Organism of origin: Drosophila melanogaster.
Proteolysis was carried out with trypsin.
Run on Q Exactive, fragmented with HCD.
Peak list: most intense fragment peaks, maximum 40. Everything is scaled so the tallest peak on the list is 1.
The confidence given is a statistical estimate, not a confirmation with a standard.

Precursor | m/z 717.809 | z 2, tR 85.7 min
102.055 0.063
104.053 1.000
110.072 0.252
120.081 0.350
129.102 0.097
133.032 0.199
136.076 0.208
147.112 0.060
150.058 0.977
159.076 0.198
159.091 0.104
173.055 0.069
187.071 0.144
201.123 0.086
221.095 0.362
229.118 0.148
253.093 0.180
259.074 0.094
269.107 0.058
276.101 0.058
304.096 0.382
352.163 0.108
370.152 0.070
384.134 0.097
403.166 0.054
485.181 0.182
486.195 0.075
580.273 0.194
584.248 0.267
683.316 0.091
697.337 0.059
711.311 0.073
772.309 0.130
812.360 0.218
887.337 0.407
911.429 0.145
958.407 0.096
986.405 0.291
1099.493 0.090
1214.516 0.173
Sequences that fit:
1. DGMVTMHDVLDAM (near certain, 99%)
Modified residues: none
Formula: C58H95N15O21S3
Monoisotopic mass: 1433.5989 Da
Explained intensity: 71%
Backbone bonds with an ion: 9 of 12
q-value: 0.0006
Neutral mass: 1433.603 Da
Residues the ladder does not order: D1-G2, T5-H7
Ions assigned: 104.053 [imm M], 110.072 [imm H], 150.058 [y1], 159.076 [int. DA-CO], 173.055 [b2], 187.071 [int. DA], 201.123 [int. VT], 221.095 [y2], 229.118 [int. LD], 253.093 [int. HD], 269.107 [int. MH], 276.101 [a3], 304.096 [b3], 352.163 [int. HDV], 370.152 [int. TMH], 384.134 [int. MHD], 403.166 [b4], 485.181 [int. TMHD], 772.309 [b7], 887.337 [b8], 958.407 [a9], 986.405 [b9], 1099.493 [b10], 1214.516 [b11]